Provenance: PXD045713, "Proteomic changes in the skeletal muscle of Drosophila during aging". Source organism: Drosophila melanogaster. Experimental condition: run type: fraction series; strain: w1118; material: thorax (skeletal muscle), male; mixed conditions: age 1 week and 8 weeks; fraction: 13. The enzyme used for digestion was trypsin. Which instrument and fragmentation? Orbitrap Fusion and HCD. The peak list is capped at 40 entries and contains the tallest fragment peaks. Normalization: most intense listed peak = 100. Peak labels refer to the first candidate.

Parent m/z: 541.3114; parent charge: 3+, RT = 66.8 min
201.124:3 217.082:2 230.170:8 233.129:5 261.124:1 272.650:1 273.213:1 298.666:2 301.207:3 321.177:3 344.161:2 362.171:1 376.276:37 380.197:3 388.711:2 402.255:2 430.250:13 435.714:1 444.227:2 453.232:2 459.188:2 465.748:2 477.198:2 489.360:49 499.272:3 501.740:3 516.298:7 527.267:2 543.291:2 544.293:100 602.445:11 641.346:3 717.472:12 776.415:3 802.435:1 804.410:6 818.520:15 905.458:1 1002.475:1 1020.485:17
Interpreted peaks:
217.082: TD internal
230.170: tag ion
233.129: PY-CO internal
261.124: PY internal
273.213: a1
301.207: b1
344.161: PYT-H2O internal
362.171: PYT internal
376.276: y1
402.255: a2
430.250: b2
477.198: PYTD internal
489.360: y2
516.298: a3
527.267: b3-NH3
544.293: b3
602.445: y3
641.346: b4
717.472: y4
776.415: a5
804.410: b5
818.520: y5
905.458: b6
1002.475: b7-H2O
1020.485: b7
Possible identities:
1. [TMT6plex]-AENPYTDIIK[TMT6plex] - 0.99
Calculated monoisotopic mass: 1620.9129 Da; Matched intensity: 91%; Backbone bonds with an ion: 9 of 9; Protein's organism: Drosophila melanogaster; Measured neutral mass: 1620.912 Da; Order not fixed by the main ion series: none